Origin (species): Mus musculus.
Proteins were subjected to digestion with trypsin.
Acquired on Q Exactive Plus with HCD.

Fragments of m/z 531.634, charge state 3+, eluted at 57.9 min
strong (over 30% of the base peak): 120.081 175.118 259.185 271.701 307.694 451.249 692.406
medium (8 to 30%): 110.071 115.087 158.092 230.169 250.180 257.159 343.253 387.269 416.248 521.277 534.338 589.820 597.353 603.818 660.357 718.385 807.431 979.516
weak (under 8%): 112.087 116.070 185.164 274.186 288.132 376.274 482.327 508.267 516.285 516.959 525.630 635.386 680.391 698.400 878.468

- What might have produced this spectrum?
  #1 [TMT6plex]-LRDTADGTFLVR, firm, 99%

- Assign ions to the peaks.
  * 307.694 = b3++
* 175.118 = y1
* 692.406 = y6
* 120.081 = imm F
* 451.249 = b6++
* 230.169 = tag ion
* 250.180 = b2++
* 979.516 = y9
* 603.818 = b9++
* 597.353 = b3-NH3
* 158.092 = y1-NH3
* 660.357 = b10++
* 534.338 = y4
* 343.253 = b1
* 807.431 = y7
* 257.159 = y2-NH3
* 387.269 = y3
* 521.277 = b8-H2O++
* 698.400 = b4-NH3
* 112.087 = imm R-NH3
* 482.327 = b2-NH3
* 274.186 = y2
* 635.386 = y5
* 878.468 = y8
* 525.630 = precursor-H2O+++

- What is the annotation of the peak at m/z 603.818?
  m/z 603.818 corresponds to b9++, i.e. the first 9 residues (LRDTADGTF), charge 2+.

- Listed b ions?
  b1, b2, b3, b6, b9 and b10.

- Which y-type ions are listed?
  y1, y2, y3, y4, y5, y6, y7, y8 and y9.